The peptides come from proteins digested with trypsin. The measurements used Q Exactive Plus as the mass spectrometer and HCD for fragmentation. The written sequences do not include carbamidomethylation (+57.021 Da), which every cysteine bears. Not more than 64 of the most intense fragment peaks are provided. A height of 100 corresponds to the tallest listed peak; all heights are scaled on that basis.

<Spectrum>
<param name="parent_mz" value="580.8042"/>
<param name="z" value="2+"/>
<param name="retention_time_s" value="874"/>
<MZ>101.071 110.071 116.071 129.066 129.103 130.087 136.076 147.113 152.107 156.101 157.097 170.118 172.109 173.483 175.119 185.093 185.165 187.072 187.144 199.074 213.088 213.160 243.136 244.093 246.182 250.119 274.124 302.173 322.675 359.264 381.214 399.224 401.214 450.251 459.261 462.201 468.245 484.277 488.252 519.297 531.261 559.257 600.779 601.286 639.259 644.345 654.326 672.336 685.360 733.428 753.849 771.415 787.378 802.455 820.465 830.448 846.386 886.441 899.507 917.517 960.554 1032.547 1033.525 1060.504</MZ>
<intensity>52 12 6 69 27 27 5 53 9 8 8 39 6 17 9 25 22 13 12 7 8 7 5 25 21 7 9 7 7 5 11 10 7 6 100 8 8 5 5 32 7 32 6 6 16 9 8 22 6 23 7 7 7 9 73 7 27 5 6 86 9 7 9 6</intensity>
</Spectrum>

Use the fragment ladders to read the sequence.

Taking the precursor at m/z 580.8042 with its charge of 2+, we get a neutral mass of 1159.594 Da.

y series, C-terminal end first, starting from the mass of water plus a proton (19.018):
y1 147.113: +128.095 = K
y2 246.182: +99.069 = V
y3 359.264: +113.082 = L/I
y4 519.297: +160.033 = C(+57.02)
y 733.428: +214.131 = perhaps L/I + T (order unknown)
y 820.465: +87.037 = S
y 917.517: +97.052 = P
y 1032.547: +115.030 = D
Step from the final y ion to the whole peptide (MH+): 128.05 = perhaps Q, or A + G (order unknown)

For the b series, read from the N-terminus and start from a proton (1.007):
b 129.066: +128.059 = perhaps Q, or A + G (order unknown)
b 244.093: +115.027 = D

Together the steps give {128.059}DPS{214.131}CLVK, with each open stretch written as its mass. Read L as L or I.

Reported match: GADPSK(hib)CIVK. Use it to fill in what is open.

GA accounts for the 128.059 gap (calc. 128.059).
K(hib) accounts for the 214.131 gap (calc. 214.132).
Peptide mass: 1159.591 Da (calculated).

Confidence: 0.90
Fragment matches:
101.071	a2
129.066	b2
129.103	y1-H2O
130.087	y1-NH3
147.113	y1
157.097	internal PS-CO
185.093	internal PS
185.165	internal IV-CO
187.072	internal AD
213.088	internal DP
213.160	internal IV
244.093	b3
246.182	y2
274.124	internal CI
302.173	internal SK(hib)
359.264	y3
381.214	internal PSK(hib)-H2O
399.224	internal PSK(hib)
450.251	y7-H2O^2+
459.261	y7^2+
462.201	internal SK(hib)C
488.252	internal K(hib)CI
519.297	y4
559.257	internal PSK(hib)C
672.336	internal PSK(hib)CI
733.428	y5
802.455	y6-H2O
820.465	y6
899.507	y7-H2O
917.517	y7
1032.547	y8